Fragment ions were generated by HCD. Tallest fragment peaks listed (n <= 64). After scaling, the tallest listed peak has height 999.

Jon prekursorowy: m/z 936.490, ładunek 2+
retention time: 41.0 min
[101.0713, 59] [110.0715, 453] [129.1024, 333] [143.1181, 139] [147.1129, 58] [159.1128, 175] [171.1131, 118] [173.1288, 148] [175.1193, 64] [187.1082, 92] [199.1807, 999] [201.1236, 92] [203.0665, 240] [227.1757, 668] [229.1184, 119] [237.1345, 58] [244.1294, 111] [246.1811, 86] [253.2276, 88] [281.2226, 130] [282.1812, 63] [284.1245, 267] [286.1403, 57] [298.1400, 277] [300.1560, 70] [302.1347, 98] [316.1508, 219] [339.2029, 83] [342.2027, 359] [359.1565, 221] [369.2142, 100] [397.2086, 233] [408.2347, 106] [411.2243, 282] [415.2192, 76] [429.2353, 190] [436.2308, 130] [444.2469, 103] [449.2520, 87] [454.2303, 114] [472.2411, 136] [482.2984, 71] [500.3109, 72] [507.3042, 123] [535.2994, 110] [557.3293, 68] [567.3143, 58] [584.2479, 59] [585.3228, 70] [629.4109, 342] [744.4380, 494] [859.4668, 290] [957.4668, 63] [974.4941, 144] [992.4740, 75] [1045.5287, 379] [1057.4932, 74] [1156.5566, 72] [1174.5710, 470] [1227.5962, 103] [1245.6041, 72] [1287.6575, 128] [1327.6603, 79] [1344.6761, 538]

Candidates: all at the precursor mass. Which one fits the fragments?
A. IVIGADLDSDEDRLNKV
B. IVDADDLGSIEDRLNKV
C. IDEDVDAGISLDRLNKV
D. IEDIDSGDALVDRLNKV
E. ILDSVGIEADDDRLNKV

Answer: E (ILDSVGIEADDDRLNKV).

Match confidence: confident
Fragment annotation: 143.1181 is internal GI-CO; 159.1128 is internal SV-CO; 171.1131 is internal GI; 187.1082 is internal SV; 199.1807 is a2+; 201.1236 is internal LD-CO; 203.0665 is internal DS; 227.1757 is b2+; 229.1184 is internal LD; 244.1294 is internal SVG; 246.1811 is y2+; 284.1245 is internal DSV-H2O; 298.1400 is internal LDS-H2O; 300.1560 is internal GIE; 302.1347 is internal DSV; 316.1508 is internal LDS; 342.2027 is b3+; 359.1565 is internal DSVG; 411.2243 is b4-H2O+; 415.2192 is internal LDSV; 429.2353 is b4+; 557.3293 is a6+; 567.3143 is b6-H2O+; 585.3228 is b6+; 629.4109 is y5+; 744.4380 is y6+; 859.4668 is y7+; 957.4668 is y8-NH3+; 974.4941 is y8+; 1045.5287 is y9+; 1156.5566 is y10-H2O+; 1174.5710 is y10+; 1287.6575 is y11+; 1327.6603 is y12-NH3+; 1344.6761 is y12+